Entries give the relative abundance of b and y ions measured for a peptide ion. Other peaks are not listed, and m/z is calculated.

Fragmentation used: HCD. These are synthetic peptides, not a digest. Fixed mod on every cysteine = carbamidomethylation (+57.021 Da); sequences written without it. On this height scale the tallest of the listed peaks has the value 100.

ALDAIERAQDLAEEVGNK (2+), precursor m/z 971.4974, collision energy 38
peak 147.113 35 y1
peak 185.128 25 b2
peak 261.156 44 y2
peak 300.155 58 b3
peak 318.177 88 y3
peak 371.193 40 b4
peak 417.246 46 y4
peak 484.277 8 b5
peak 484.762 3 b9^2+
peak 542.275 21 b10^2+
peak 546.288 17 y5
peak 598.817 4 b11^2+
peak 613.319 4 b6
peak 634.336 3 b12^2+
peak 675.331 7 y6
peak 746.368 6 y7
peak 769.420 17 b7
peak 821.923 5 y15^2+
peak 840.457 8 b8
peak 859.452 6 y8
peak 968.516 18 b9
peak 974.479 1 y9
peak 1083.543 100 b10
peak 1196.627 18 b11
peak 1267.664 20 b12
peak 1329.676 1 y12
peak 1396.707 25 b13
peak 1525.749 25 b14
peak 1624.818 1 b15
peak 1681.839 1 b16

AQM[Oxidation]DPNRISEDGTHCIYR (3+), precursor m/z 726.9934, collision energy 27
peak 175.119 8 y1
peak 200.103 46 b2
peak 338.182 8 y2
peak 374.682 23 y5^2+
peak 415.185 8 b7^2+
peak 453.716 62 y7^2+
peak 462.165 15 b4
peak 511.230 8 y8^2+
peak 611.297 23 y4
peak 619.267 8 y10^2+
peak 716.312 8 b13^2+
peak 748.356 23 y5
peak 859.407 100 y14^2+
peak 906.425 15 y7
peak 916.921 38 y15^2+
peak 990.439 69 y16^2+
peak 1021.452 8 y8
peak 1237.527 15 y10
peak 1273.548 15 b11

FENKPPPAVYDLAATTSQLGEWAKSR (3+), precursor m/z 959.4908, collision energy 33
peak 175.119 30 y1
peak 262.151 14 y2
peak 277.118 61 b2
peak 390.246 15 y3
peak 391.161 25 b3
peak 461.283 19 y4
peak 519.256 24 b4
peak 616.309 20 b5
peak 629.809 44 b11^2+
peak 647.362 36 y5
peak 682.352 14 y12^2+
peak 833.426 88 y7
peak 881.452 22 b8
peak 946.510 40 y8
peak 980.520 20 b9
peak 1074.569 27 y9
peak 1131.082 88 y21^2+
peak 1161.601 61 y10
peak 1179.608 100 y22^2+
peak 1258.610 28 b11
peak 1262.649 50 y11
peak 1363.696 52 y12
peak 1434.734 33 y13
peak 1505.771 33 y14
peak 1618.855 19 y15

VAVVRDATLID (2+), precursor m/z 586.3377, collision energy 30
peak 134.045 6 y1
peak 171.113 9 b2
peak 247.129 27 y2
peak 270.181 2 b3
peak 360.213 2 y3
peak 406.735 4 b8^2+
peak 463.277 3 b9^2+
peak 519.819 1 b10^2+
peak 525.351 1 b5
peak 711.415 4 b7
peak 803.426 2 y7
peak 812.462 27 b8
peak 902.494 5 y8
peak 925.547 100 b9
peak 1001.563 7 y9
peak 1038.631 2 b10
peak 1072.600 3 y10

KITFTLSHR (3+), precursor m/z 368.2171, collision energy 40
peak 156.593 9 y2^2+
peak 175.119 100 y1
peak 200.109 3 y3^2+
peak 242.186 4 b2
peak 312.178 21 y2
peak 343.234 6 b3
peak 399.210 62 y3
peak 490.302 3 b4
peak 512.294 22 y4
peak 591.350 1 b5
peak 613.342 18 y5
peak 760.410 5 y6
peak 861.458 4 y7

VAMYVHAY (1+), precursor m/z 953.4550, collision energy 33
peak 171.113 7 b2
peak 182.081 3 y1
peak 253.118 3 y2
peak 302.153 42 b3
peak 390.177 100 y3
peak 465.217 42 b4
peak 489.246 16 y4
peak 564.285 16 b5
peak 652.309 8 y5
peak 701.344 42 b6
peak 772.381 33 b7
peak 783.349 5 y6

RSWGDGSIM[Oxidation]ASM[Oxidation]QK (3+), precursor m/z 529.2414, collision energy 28
peak 138.089 1 y2^2+
peak 147.113 8 y1
peak 244.140 2 b2
peak 275.171 5 y2
peak 290.642 3 y5^2+
peak 330.148 2 b6^2+
peak 364.159 26 y6^2+
peak 373.664 9 b7^2+
peak 420.701 16 y7^2+
peak 422.207 9 y3
peak 430.220 7 b3
peak 487.241 6 b4
peak 503.724 10 b9^2+
peak 509.239 34 y4
peak 539.243 1 b10^2+
peak 580.276 84 y5
peak 602.268 15 b5
peak 659.290 22 b6
peak 727.311 99 y6
peak 746.322 100 b7
peak 840.395 6 y7
peak 859.406 44 b8
peak 1006.441 3 b9

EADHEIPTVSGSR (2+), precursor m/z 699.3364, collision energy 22
peak 175.119 5 y1
peak 262.151 3 y2
peak 319.172 1 y3
peak 406.204 7 y4
peak 453.173 12 b4
peak 505.273 2 y5
peak 541.783 26 y10^2+
peak 582.215 27 b5
peak 599.297 12 y11^2+
peak 634.815 9 y12^2+
peak 695.299 68 b6
peak 703.373 100 y7
peak 816.457 27 y8
peak 945.500 19 y9
peak 992.468 4 b9
peak 1079.500 2 b10
peak 1082.559 2 y10
peak 1223.554 1 b12

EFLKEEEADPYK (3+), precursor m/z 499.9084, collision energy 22
peak 147.113 6 y1
peak 204.118 7 y3^2+
peak 261.632 7 y4^2+
peak 277.118 4 b2
peak 297.150 8 y5^2+
peak 310.176 4 y2
peak 361.671 3 y6^2+
peak 407.229 85 y3
peak 426.193 2 y7^2+
peak 490.714 4 y8^2+
peak 522.256 41 y4
peak 546.248 26 b9^2+
peak 554.761 100 y9^2+
peak 593.293 67 y5
peak 611.304 66 y10^2+
peak 684.838 5 y11^2+
peak 722.336 26 y6
peak 851.378 3 y7
peak 980.421 4 y8

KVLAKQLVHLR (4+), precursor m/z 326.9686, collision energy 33
peak 175.119 77 y1
peak 213.135 52 y3^2+
peak 228.171 5 b2
peak 262.669 11 y4^2+
peak 288.203 81 y2
peak 341.255 6 b3
peak 412.292 6 b4
peak 425.262 100 y3
peak 447.288 15 y7^2+
peak 482.806 11 y8^2+
peak 524.330 63 y4
peak 637.414 53 y5
peak 765.473 55 y6

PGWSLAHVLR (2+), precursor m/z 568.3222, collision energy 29
peak 155.081 29 b2
peak 175.119 34 y1
peak 288.203 16 y2
peak 341.161 29 b3
peak 354.729 3 y6^2+
peak 387.271 14 y3
peak 398.245 5 y7^2+
peak 428.193 19 b4
peak 491.285 33 y8^2+
peak 519.796 41 y9^2+
peak 524.330 42 y4
peak 541.277 12 b5
peak 595.367 72 y5
peak 612.314 4 b6
peak 708.452 41 y6
peak 749.373 11 b7
peak 795.484 100 y7
peak 961.525 4 b9
peak 981.563 33 y8
peak 1038.584 50 y9

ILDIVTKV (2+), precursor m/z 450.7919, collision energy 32
peak 118.086 11 y1
peak 227.175 44 b2
peak 246.181 65 y2
peak 342.202 65 b3
peak 347.229 85 y3
peak 446.297 41 y4
peak 559.381 30 y5
peak 674.408 100 y6
peak 787.492 47 y7